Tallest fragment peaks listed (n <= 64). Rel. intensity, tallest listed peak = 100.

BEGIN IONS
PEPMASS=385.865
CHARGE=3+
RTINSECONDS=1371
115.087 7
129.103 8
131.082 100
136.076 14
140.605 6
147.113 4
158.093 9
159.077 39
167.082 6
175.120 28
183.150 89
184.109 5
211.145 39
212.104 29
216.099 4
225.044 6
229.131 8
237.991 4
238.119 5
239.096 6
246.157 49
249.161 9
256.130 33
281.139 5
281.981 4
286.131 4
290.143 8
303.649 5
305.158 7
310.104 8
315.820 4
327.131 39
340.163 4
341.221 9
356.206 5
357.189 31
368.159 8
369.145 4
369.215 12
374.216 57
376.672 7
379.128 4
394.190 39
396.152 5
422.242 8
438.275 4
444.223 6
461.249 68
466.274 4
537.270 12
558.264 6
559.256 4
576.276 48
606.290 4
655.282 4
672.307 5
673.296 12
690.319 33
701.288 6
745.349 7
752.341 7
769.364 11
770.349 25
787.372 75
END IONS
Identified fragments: 131.082 (a2), 158.093 (y1-NH3), 159.077 (b2), 175.120 (y1), 183.150 (internal PL-CO), 184.109 (internal PN-CO), 211.145 (internal PL), 212.104 (internal PN), 216.099 (internal SQ), 229.131 (y2-NH3), 238.119 (b3-H2O), 246.157 (y2), 256.130 (b3), 327.131 (internal PND), 341.221 (a4), 356.206 (y3-H2O), 357.189 (y3-NH3), 369.215 (b4), 374.216 (y3), 394.190 (y7^2), 422.242 (internal PLPN), 444.223 (y4-NH3), 461.249 (y4), 537.270 (internal PLPND), 558.264 (y5-H2O), 576.276 (y5), 672.307 (y6-H2O), 673.296 (y6-NH3), 690.319 (y6), 769.364 (y7-H2O), 770.349 (y7-NH3), 787.372 (y7)
Sequence: SAPLPNDSQAR, near certain
Modified residues: none
Chemical formula: C47H78N16O18
Bond coverage: 9 of 10
Protein: Phosphatidylinositol 5-phosphate 4-kinase type-2 alpha (PIP4K2A, P48426)
Location: 119-129
Order taken from the database: S1-A2

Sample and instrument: Sample source (organism): Homo sapiens. The proteins were cleaved with trypsin. The technique used to fragment the peptides was HCD.